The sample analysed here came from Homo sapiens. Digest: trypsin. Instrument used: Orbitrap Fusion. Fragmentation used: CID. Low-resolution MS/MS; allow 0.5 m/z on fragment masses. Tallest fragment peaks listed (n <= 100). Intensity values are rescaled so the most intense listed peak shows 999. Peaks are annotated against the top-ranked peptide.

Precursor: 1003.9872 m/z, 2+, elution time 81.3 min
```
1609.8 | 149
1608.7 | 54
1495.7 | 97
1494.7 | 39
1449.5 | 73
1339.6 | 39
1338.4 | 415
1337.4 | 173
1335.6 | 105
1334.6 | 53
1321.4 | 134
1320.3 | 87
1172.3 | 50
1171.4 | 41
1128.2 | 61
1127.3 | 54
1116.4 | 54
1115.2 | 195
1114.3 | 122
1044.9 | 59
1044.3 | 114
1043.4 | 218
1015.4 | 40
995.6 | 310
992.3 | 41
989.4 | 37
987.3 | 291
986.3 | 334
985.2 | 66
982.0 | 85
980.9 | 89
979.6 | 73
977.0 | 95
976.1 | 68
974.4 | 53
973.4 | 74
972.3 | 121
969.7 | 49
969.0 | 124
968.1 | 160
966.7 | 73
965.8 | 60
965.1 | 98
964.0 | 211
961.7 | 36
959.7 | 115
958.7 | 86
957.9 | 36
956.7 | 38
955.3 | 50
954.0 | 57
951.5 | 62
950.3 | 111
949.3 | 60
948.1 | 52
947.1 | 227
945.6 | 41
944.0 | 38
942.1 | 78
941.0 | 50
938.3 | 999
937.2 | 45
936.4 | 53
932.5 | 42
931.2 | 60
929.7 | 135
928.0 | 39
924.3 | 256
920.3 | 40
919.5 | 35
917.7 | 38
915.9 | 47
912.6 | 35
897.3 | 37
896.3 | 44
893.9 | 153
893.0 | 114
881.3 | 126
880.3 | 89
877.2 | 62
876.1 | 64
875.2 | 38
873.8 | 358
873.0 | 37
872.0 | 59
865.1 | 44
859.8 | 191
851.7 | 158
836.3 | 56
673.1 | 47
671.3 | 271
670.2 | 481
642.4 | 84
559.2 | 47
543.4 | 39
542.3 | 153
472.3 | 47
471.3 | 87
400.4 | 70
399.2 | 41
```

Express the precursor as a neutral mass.
2005.960 Da, the result of (m/z minus 1.00728) times 2.

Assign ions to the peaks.
471.3 b3+; 542.3 b4+; 543.4 b4+ 13C; 670.2 b5+; 671.3 b5+ 13C; 673.1 y5+; 873.8 b14++; 875.2 y7-H2O+; 876.1 y7-NH3+; 880.3 b7+; 893.0 y7+; 938.3 b15++; 947.1 y8-NH3+; 948.1 y8-NH3+ 13C; 964.0 y8+; 965.1 y8+ 13C; 995.6 precursor-NH3++; 1043.4 b8+; 1044.3 b8+ 13C; 1114.3 b9+; 1127.3 y9+; 1171.4 b10+; 1320.3 y11-NH3+; 1334.6 b11+; 1337.4 y11+; 1494.7 b12+; 1608.7 b13+

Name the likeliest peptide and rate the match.
[TMT6plex]-GIAAQPLYAGYC[Carbamidomethyl]NHEN - confident

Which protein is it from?
Beta-hexosaminidase subunit beta (HEXB, P07686), residues 540 to 555.

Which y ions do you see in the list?
y5, y7, y8, y9 and y11.